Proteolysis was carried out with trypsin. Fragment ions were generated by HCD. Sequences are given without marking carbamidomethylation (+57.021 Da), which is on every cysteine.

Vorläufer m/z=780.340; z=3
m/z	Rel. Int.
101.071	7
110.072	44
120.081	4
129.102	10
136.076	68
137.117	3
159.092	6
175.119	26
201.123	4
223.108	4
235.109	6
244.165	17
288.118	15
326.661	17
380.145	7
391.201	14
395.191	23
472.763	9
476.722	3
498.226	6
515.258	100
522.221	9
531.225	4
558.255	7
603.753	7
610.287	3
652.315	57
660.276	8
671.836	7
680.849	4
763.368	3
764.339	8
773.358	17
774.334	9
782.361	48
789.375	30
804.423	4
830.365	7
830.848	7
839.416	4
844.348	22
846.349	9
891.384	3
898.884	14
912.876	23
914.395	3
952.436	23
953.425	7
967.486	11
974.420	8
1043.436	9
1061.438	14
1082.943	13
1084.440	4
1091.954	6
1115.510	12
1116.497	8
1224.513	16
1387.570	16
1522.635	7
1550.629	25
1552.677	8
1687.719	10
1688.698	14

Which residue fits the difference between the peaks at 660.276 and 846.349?
Observed 186.073, residue mass 186.079, matched to tryptophan (W).

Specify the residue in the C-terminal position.
It is arginine (R).

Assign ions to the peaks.
175.119 y_1 +R, 515.258 y_4 +PQD, 652.315 y_5 +H, 326.661 y_5 2+, 789.375 y_6 +H, 395.191 y_6 2+, 952.436 y_7 +Y, 476.722 y_7 2+, 1115.510 y_8 +Y, 558.255 y_8 2+, 660.276 b_5, 846.349 b_6 +W, 974.420 b_7 +Q, 1061.438 b_8 +S, 531.225 b_8 2+, 1224.513 b_9 +Y, 1387.570 b_10 +Y, 1550.629 b_11 +Y, 844.348 b_12 2+ +H, 912.876 b_13 2+ +H, 1082.943 b_16 2+ +PQD, 498.226 y_4-NH3, 1043.436 b_8-H2O, 522.221 b_8-H2O 2+, 603.753 b_9-H2O 2+, 1522.635 a_11, 774.334 parent-H2O 3+, 101.071 immonium Q, 110.072 immonium H, 136.076 immonium Y, 159.092 immonium W

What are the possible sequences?
[Gln->pyro-Glu]-QYNRDWQSYYYHHPQDR, confident

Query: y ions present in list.
y1, y4, y5, y6, y7 and y8.

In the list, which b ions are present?
b5, b6, b7, b8, b9, b10, b11, b12, b13 and b16.

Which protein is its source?
Heterogeneous nuclear ribonucleoprotein U-like protein 2 (HNRNPUL2, Q1KMD3), residues 717 to 733.